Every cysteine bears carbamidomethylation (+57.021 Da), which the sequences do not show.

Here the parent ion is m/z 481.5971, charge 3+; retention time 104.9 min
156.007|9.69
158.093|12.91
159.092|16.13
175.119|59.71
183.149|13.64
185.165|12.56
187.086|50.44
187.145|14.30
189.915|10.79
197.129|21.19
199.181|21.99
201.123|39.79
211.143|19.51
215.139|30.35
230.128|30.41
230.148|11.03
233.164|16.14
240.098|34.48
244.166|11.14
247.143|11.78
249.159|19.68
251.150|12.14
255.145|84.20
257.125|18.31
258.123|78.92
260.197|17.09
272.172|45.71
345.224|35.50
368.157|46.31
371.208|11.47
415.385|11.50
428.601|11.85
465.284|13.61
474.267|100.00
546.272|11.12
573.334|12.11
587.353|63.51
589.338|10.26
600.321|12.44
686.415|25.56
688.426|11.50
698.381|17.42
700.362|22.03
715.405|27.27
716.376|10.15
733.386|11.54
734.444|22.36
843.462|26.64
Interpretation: AWITQQQIEAVR (near certain)
Modifications: none | Theoretical neutral mass: 1441.7678 Da | Precursor error: +1.2 ppm | Share of listed intensity explained: 39% | Bond coverage: 8 of 11 | Protein: Large ribosomal subunit protein uL16 (rplP, O66438) | Protein's organism: Aquifex aeolicus | Precursor neutral mass: 1441.769 Da
Annotated peaks:
156.007|9.69 (n/a)
158.093|12.91 (y1-NH3)
159.092|16.13 (Imm-W)
175.119|59.71 (y1)
183.149|13.64 (n/a)
185.165|12.56 (n/a)
187.086|50.44 (n/a)
187.145|14.30 (n/a)
189.915|10.79 (n/a)
197.129|21.19 (n/a)
199.181|21.99 (n/a)
201.123|39.79 (n/a)
211.143|19.51 (n/a)
215.139|30.35 (n/a)
230.128|30.41 (a2)
230.148|11.03 (n/a)
233.164|16.14 (n/a)
240.098|34.48 (n/a)
244.166|11.14 (n/a)
247.143|11.78 (n/a)
249.159|19.68 (n/a)
251.150|12.14 (n/a)
255.145|84.20 (n/a)
257.125|18.31 (n/a)
258.123|78.92 (b2)
260.197|17.09 (n/a)
272.172|45.71 (n/a)
345.224|35.50 (y3)
368.157|46.31 (n/a)
371.208|11.47 (b3)
415.385|11.50 (n/a)
428.601|11.85 (n/a)
465.284|13.61 (n/a)
474.267|100.00 (y4)
546.272|11.12 (n/a)
573.334|12.11 (n/a)
587.353|63.51 (y5)
589.338|10.26 (n/a)
600.321|12.44 (n/a)
686.415|25.56 (n/a)
688.426|11.50 (n/a)
698.381|17.42 (y6-NH3)
700.362|22.03 (n/a)
715.405|27.27 (y6)
716.376|10.15 (n/a)
733.386|11.54 (n/a)
734.444|22.36 (n/a)
843.462|26.64 (y7)

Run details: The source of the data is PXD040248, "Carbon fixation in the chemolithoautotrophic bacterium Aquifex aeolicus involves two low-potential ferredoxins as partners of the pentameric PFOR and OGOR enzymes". Source species: Aquifex aeolicus. Sample conditions: strain: VF5; material: cells; medium: SME mineral medium with thiosulfate under H2/CO2; time: late exponential phase; extract: total protein extract (5% SDS), S-Trap digestion. Proteolysis was carried out with trypsin. Spectra were acquired by HCD fragmentation; the instrument was Q Exactive.